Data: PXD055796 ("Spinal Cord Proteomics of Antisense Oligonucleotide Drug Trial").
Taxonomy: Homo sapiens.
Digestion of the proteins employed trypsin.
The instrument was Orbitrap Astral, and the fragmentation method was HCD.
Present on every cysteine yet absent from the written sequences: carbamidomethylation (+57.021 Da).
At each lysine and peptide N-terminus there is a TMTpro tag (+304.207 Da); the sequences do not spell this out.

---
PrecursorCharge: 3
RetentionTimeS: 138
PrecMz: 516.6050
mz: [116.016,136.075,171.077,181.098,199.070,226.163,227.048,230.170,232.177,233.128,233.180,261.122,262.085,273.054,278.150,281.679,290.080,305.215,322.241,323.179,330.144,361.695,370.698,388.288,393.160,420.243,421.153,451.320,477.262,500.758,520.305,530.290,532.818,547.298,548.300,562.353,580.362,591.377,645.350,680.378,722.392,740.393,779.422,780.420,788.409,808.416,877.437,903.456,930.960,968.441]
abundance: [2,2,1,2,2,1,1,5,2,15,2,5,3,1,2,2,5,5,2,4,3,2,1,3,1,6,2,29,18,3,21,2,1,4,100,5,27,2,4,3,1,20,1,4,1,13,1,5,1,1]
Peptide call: DGAPYCEK
Match probability: 0.99
Formula: C55[13C]14H108N12[15N]4O21S; Explained intensity: 86%; Source protein: Actin-binding LIM protein 1 (ABLIM1, O14639); Protein positions: 268-275; Taxon: Homo sapiens; Measured neutral mass: 1546.793 Da
What each peak is: 548.300: b3; 451.320: y1; 580.362: y2; 520.305: a3; 740.393: y3; 477.262: b2; 233.128: internal PY-CO; 808.416: b5; 420.243: b1; 305.215: cleaved tag; 562.353: y2-H2O; 261.122: internal PY; 903.456: y4; 290.080: internal CE; 645.350: b4; 780.420: a5; 262.085: internal CE-CO; 500.758: y5(2+); 530.290: b3-H2O; 281.679: y2-H2O(2+); 136.075: immonium Y; 361.695: y3-H2O(2+); 421.153: internal PYC; 370.698: y3(2+); 968.441: b6; 226.163: y1(2+)